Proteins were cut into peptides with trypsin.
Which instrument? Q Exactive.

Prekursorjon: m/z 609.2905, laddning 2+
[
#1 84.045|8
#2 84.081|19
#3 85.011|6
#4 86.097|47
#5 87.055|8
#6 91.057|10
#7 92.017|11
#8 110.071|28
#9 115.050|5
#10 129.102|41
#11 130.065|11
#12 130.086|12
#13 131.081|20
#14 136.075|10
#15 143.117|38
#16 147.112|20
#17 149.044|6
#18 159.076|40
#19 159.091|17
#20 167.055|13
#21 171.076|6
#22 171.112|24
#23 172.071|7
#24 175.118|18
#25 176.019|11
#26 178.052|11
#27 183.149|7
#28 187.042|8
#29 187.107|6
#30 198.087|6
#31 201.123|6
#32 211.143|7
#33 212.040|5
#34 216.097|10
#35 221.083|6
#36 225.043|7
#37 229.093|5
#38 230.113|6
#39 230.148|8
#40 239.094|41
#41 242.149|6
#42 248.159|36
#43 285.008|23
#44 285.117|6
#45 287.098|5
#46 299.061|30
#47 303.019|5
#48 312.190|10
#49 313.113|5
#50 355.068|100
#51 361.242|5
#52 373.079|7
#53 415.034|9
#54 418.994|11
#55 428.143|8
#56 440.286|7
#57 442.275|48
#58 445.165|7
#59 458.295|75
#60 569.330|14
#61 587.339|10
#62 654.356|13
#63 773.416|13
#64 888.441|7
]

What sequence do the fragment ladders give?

Neutral mass 1216.566 Da (precursor m/z 609.2905, 2+).

y ions: C-terminus first, starting mass water plus a proton (19.018):
y1 147.112: +128.094 = K
y2 248.159: +101.047 = T
y3 361.242: +113.083 = L/I
y4 458.295: +97.053 = P
y5 587.339: +129.044 = E
y6 773.416: +186.077 = W
y7 888.441: +115.025 = D
Gap from the last y ion to MH+: 329.13 = residues left unassigned

b fragments, read from the N-terminus, starting with one proton (1.007):
b2 159.076: +158.069 = a gap that may be A + S, or G + T (this step gives no order)
b3 216.097: +57.021 = G
b5 445.165: +229.068 = a gap that may be D + N (this step gives no order)

Given the precursor mass, the b ion at 216.097 and the y ion at 888.441 break bonds that are 114.04 apart: N

Together the steps give [158.069 Da]GNDWEPLTK, with each open stretch written as its mass. Any L could be I.

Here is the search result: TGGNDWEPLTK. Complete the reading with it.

Gap 158.069 -> TG (158.069)
The peptide's calculated mass is 1216.572 Da.

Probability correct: 99%
Fragment matches:
E-H2O immonium: 84.045
K-NH3 immonium: 84.081
L/I immonium: 86.097
N immonium: 87.055
y1-H2O: 129.102
y1-NH3: 130.086
a2: 131.081
y1: 147.112
b2: 159.076
W immonium: 159.091
b3-H2O: 198.087
b3: 216.097
int GGN: 229.093
y2-H2O: 230.148
y2: 248.159
int GND: 287.098
int PLT: 312.190
b4-NH3: 313.113
y3: 361.242
b5-NH3: 428.143
y4-H2O: 440.286
b5: 445.165
y4: 458.295
y5-H2O: 569.330
y5: 587.339
y6: 773.416
y7: 888.441